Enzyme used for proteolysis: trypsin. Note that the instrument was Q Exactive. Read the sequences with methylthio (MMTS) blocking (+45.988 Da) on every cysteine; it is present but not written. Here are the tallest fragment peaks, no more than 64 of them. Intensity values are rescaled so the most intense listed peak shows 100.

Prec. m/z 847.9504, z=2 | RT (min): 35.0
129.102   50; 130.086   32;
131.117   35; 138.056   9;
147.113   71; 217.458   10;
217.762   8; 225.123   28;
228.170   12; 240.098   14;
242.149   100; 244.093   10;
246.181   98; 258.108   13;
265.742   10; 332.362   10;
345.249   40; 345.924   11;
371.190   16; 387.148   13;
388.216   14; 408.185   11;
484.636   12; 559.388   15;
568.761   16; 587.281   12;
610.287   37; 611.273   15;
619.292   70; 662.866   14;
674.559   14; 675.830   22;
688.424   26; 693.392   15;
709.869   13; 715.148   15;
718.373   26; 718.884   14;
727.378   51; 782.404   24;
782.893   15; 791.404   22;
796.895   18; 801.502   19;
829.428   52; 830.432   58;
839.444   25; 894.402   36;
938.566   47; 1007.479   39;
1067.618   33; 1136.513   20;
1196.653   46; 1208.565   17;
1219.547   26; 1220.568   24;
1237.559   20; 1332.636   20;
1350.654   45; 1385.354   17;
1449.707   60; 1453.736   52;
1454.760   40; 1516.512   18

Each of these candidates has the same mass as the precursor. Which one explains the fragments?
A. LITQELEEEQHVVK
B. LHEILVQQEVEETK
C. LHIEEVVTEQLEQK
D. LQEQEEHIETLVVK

D, namely LQEQEEHIETLVVK. Matching b and y ions: 7 for A, 2 for B, 2 for C and 24 for D.

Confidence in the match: 0.99
Explained peaks: b2 = 242.15, y2 = 246.18, y1 = 147.11, b10^2 = 619.29, b12 = 1449.71, y12 = 1453.74, y12^2 = 727.38, y1-H2O = 129.10, y8 = 938.57, y10 = 1196.65, b11 = 1350.65, y3 = 345.25, b8 = 1007.48, b5-H2O = 610.29, b7 = 894.40, y9 = 1067.62, y1-NH3 = 130.09, b2-NH3 = 225.12, y12-H2O^2 = 718.37, y6 = 688.42, b10-H2O = 1219.55, parent-NH3^2 = 839.44, y13-H2O^2 = 782.40, y13^2 = 791.40, b11^2 = 675.83, b9 = 1136.51, b11-H2O = 1332.64, b10 = 1237.56, y7 = 801.50, b3 = 371.19, b9^2 = 568.76, y13-NH3^2 = 782.89, b5-NH3 = 611.27, y5 = 559.39, int. QE-H2O = 240.10, y11^2 = 662.87, int. QE = 258.11, int. EQE = 387.15, y2-H2O = 228.17